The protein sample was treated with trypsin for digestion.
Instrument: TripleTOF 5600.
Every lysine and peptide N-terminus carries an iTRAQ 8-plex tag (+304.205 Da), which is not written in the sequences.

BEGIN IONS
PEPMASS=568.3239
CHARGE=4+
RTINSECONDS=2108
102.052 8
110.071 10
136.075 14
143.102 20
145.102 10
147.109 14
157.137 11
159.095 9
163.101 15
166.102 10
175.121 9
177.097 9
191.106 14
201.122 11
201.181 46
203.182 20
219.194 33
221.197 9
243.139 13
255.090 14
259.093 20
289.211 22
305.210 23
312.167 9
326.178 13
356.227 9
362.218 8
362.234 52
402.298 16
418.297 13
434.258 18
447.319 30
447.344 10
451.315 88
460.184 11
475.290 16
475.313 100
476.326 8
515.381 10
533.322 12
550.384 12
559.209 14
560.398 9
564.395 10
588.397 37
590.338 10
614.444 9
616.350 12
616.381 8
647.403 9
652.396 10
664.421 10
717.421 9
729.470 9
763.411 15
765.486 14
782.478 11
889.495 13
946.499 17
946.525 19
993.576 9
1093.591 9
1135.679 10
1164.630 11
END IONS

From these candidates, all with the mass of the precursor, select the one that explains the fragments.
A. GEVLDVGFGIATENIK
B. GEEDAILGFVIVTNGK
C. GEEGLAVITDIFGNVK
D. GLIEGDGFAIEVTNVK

Option D, GLIEGDGFAIEVTNVK. Series b and y, matched ions: 4 for A, 3 for B, 4 for C and 12 for D.

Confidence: secure, 99%
Annotation:
451.315 y(1)
550.384 y(2)
664.421 y(3)
765.486 y(4)
993.576 y(6)
362.234 b(1)
475.313 b(2)
588.397 b(3)
889.495 b(6)
946.525 b(7)
1093.591 b(8)
1164.630 b(9)
647.403 y(3)-NH3
447.319 a(2)
560.398 a(3)
305.210 tag ion